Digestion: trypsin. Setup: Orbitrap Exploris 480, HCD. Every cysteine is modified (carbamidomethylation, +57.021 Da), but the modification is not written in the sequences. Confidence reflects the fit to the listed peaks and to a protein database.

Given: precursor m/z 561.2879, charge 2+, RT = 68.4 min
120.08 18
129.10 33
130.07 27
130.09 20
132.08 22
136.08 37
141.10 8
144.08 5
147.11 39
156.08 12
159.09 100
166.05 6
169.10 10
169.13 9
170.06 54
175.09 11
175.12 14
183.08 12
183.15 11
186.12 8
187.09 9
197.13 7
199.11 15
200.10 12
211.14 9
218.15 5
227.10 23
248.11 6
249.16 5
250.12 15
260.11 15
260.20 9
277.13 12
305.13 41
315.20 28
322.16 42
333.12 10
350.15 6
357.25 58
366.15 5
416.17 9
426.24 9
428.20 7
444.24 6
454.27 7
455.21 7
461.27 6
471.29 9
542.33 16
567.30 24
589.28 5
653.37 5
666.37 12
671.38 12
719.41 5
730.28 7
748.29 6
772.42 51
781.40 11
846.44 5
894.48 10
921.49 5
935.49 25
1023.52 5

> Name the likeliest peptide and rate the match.
WYTEANPLK 99%

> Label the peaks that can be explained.
159.09 imm W
357.25 y3
772.42 y7
322.16 a2
147.11 y1
136.08 imm Y
129.10 y1-H2O
935.49 y8
130.09 y1-NH3
542.33 y5
671.38 y6
183.15 internal-PL-CO
471.29 y4
211.14 internal-PL
260.20 y2
454.27 y4-NH3
748.29 b6-NH3
350.15 b2
653.37 y6-H2O